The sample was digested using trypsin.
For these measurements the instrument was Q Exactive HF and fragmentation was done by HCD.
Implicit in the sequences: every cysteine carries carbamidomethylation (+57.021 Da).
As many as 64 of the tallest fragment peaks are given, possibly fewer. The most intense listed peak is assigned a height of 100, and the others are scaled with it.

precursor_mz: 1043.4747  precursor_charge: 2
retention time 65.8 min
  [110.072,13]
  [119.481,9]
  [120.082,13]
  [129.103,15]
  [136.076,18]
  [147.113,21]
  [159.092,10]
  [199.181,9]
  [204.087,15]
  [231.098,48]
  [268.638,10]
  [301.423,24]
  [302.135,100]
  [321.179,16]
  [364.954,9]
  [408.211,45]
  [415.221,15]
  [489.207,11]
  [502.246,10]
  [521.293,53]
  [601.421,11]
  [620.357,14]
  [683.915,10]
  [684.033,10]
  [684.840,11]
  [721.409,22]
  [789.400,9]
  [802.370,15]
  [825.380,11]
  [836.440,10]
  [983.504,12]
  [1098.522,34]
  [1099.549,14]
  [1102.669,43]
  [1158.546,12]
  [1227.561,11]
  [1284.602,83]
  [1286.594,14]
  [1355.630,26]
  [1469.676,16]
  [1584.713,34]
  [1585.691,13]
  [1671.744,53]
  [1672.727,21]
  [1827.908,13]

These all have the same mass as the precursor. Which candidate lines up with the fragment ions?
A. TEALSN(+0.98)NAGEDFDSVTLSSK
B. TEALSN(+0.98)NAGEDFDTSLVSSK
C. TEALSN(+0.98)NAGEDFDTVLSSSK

The peptide is TEALSN(+0.98)NAGEDFDTVLSSSK (C).

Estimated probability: 98%
What each peak is: imm(F) 120.08, y1-18 129.10, y1 147.11, b2 231.10, b3 302.14, y3 321.18, y4 408.21, b4 415.22, b5 502.25, y5 521.29, y6 620.36, y7 721.41, b8 802.37, y8 836.44, y9 983.50, y10 1098.52, y11 1227.56, y12 1284.60, y13 1355.63, y14 1469.68, y15 1584.71, y16 1671.74